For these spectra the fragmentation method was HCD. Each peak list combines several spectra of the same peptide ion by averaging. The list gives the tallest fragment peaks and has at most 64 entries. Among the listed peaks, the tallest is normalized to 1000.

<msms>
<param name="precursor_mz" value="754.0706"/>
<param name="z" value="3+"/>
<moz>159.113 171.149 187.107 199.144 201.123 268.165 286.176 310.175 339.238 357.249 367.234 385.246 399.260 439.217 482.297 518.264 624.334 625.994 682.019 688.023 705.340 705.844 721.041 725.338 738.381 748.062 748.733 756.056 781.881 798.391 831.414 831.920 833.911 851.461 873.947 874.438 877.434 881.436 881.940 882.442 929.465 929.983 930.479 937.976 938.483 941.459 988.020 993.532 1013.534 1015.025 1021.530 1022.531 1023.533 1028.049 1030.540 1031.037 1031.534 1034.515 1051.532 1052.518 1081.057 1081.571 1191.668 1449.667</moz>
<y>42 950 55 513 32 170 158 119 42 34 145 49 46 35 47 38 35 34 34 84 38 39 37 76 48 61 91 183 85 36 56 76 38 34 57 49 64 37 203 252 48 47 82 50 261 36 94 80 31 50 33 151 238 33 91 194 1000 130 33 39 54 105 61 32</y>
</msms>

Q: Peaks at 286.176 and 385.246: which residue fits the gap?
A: Delta = 99.070; match: valine (V) (residue mass 99.068).

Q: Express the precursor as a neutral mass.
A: A neutral mass of 2259.190 Da follows from (m/z − 1.00728) × 3.

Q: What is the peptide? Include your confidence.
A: VVSVLTVLH[Oxidation]QDW[Oxidation]LNGKEYK - 99%

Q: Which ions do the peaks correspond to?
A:
ion	m/z
y17++	1031.53
a2	171.15
b2	199.14
y15++	938.48
y14++ iso1	882.44
y14++	881.94
b3-H2O	268.17
b3	286.18
y17-H2O++	1022.53
b4-H2O	367.23
y2	310.18
y18++ iso1	1081.57
y16++	988.02
y12++	781.88
y17+++	688.02
y13++ iso1	831.92
y11++	725.34
precursor-H2O+++	748.06
y13++	831.41
int VS	187.11
y18++	1081.06
b4	385.25
y15-H2O++	929.47
y6	738.38
int VSVL	399.26
int VS-CO	159.11
y8-H2O++	518.26
y18+++	721.04
y5	624.33
y3	439.22
y7	851.46
a4	357.25
y11	1449.67
int TV	201.12